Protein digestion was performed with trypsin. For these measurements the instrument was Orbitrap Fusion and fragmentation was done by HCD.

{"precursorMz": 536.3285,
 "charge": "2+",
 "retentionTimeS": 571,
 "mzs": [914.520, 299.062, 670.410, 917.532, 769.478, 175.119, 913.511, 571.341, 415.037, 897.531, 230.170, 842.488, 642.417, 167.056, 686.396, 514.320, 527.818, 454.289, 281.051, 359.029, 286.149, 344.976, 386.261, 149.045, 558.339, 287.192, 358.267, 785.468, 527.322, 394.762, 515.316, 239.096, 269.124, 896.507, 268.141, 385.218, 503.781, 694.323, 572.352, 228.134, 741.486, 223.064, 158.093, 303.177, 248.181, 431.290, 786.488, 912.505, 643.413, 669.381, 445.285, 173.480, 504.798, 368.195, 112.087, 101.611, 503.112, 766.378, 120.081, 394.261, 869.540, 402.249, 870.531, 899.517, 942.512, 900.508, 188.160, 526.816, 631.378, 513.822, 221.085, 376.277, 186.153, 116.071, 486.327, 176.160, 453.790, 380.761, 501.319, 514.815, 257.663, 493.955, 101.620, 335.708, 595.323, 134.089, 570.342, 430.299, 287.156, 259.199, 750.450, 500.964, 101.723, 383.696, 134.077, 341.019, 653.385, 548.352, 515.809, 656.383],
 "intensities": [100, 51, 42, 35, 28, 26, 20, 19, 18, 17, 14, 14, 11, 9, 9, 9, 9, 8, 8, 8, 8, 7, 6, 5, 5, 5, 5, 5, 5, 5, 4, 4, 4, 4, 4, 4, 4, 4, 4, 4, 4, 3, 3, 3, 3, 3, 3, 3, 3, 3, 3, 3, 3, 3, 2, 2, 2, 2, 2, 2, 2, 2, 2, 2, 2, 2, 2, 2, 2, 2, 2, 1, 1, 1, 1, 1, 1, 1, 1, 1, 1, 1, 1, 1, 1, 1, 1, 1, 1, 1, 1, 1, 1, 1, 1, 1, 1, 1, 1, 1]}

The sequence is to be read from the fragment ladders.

The 2+ precursor at m/z 536.3285 corresponds to a neutral mass of 1070.642 Da.

y ions read from the C-terminal end; the starting point is water plus a proton (19.018):
y1 175.119: +156.101 = R
y2 303.177: +128.058 = Q
y3 402.249: +99.072 = V
y4 501.319: +99.070 = V
y5 558.339: +57.020 = G
y6 686.396: +128.057 = Q
y7 785.468: +99.072 = V
The gap from the last y ion to the whole peptide (MH+) is 286.18, which corresponds to G with the terminal +229.16

We read the b series from the N-terminus, starting from a proton (1.007):
b1 287.192: +286.185 = G with the terminal +229.16
b2 386.261: +99.069 = V
b3 514.320: +128.059 = Q
b4 571.341: +57.021 = G
b5 670.410: +99.069 = V
b6 769.478: +99.068 = V
b7 897.531: +128.053 = Q
Subtract the last b ion from the whole peptide (MH+, less water): 156.11 = R

The peptide assignment is (+229.16)-GVQGVVQR, for which the calculated mass is 1070.640 Da.

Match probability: 99%
Annotation: 112.087 imm R-NH3; 158.093 y1-NH3; 175.119 y1; 230.170 cleaved tag; 259.199 a1; 286.149 y2-NH3; 287.192 b1; 303.177 y2; 358.267 a2; 385.218 y3-NH3; 386.261 b2; 402.249 y3; 486.327 a3; 501.319 y4; 514.320 b3; 527.322 precursor-H2O 2+; 527.818 precursor-NH3 2+; 558.339 y5; 571.341 b4; 642.417 a5; 653.385 b5-NH3; 670.410 b5; 686.396 y6; 741.486 a6; 769.478 b6; 785.468 y7; 869.540 a7; 897.531 b7